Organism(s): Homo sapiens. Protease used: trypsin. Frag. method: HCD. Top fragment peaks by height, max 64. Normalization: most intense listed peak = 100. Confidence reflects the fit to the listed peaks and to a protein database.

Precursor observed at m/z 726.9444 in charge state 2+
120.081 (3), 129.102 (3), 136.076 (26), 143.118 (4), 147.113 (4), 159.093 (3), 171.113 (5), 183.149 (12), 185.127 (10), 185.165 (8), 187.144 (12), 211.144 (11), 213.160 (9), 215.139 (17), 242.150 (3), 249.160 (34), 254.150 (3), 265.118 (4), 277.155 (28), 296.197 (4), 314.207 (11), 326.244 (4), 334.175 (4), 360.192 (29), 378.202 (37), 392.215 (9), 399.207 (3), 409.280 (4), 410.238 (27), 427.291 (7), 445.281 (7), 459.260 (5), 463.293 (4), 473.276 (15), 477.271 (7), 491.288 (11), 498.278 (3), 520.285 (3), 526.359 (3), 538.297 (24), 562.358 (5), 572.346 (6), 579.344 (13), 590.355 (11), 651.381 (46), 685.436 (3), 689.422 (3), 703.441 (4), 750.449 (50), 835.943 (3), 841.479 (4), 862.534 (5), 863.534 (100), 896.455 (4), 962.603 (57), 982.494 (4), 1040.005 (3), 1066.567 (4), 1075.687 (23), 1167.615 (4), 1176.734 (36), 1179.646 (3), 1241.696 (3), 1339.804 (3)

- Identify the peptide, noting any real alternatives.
  LYTLVLVLQPQR(+10.01)
Estimated confidence: 0.99
Close rivals: none found

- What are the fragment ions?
  136.076 -> immonium Y, 185.127 -> y1, 185.165 -> internal LV-28, 187.144 -> internal TL-28, 213.160 -> internal LV, 215.139 -> internal TL, 242.150 -> internal LQ, 249.160 -> a2, 265.118 -> internal YT, 277.155 -> b2, 296.197 -> internal TLV-18, 314.207 -> internal TLV, 326.244 -> internal LVL, 360.192 -> b3-18, 378.202 -> b3, 410.238 -> y3, 427.291 -> internal TLVL, 463.293 -> a4, 473.276 -> b4-18, 477.271 -> internal YTLV, 491.288 -> b4, 520.285 -> y4-18, 538.297 -> y4, 562.358 -> a5, 572.346 -> b5-18, 590.355 -> b5, 651.381 -> y5, 703.441 -> b6, 750.449 -> y6, 863.534 -> y7, 962.603 -> y8, 1075.687 -> y9, 1176.734 -> y10, 1339.804 -> y11

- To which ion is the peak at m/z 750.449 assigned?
  At m/z 750.449 the ion is y6, which denotes the last 6 residues (VLQPQR), charge 1+.

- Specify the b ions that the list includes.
  b2, b3, b4, b5 and b6.